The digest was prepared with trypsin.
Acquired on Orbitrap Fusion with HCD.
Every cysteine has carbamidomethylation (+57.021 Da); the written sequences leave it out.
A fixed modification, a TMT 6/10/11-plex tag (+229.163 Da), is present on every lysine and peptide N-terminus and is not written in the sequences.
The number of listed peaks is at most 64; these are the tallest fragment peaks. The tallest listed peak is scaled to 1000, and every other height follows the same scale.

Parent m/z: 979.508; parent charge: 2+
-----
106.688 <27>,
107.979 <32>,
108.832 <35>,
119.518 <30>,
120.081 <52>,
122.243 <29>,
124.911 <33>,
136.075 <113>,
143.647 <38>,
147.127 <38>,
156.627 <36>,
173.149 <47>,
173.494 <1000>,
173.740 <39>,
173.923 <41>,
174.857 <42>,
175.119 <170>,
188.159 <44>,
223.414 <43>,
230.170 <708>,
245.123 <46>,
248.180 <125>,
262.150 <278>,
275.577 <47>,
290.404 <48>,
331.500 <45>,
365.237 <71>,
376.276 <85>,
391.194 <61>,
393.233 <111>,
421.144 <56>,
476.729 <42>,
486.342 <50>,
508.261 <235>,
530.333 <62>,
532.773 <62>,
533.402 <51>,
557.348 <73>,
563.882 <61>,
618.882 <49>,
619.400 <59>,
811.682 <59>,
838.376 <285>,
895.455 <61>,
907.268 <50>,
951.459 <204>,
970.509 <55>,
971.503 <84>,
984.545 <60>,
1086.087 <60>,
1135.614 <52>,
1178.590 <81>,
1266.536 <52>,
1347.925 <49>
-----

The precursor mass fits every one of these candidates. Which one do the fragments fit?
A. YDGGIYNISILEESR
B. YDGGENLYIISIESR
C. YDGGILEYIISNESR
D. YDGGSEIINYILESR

Choice D, YDGGSEIINYILESR.

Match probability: 99%
Peak identities:
  136.075 Imm-Y
  175.119 y1
  230.170 whole tag
  245.123 y2-NH3
  262.150 y2
  365.237 a1
  391.194 y3
  393.233 b1
  508.261 b2
  838.376 b6
  951.459 b7
  970.509 precursor-H2O++
  1178.590 b9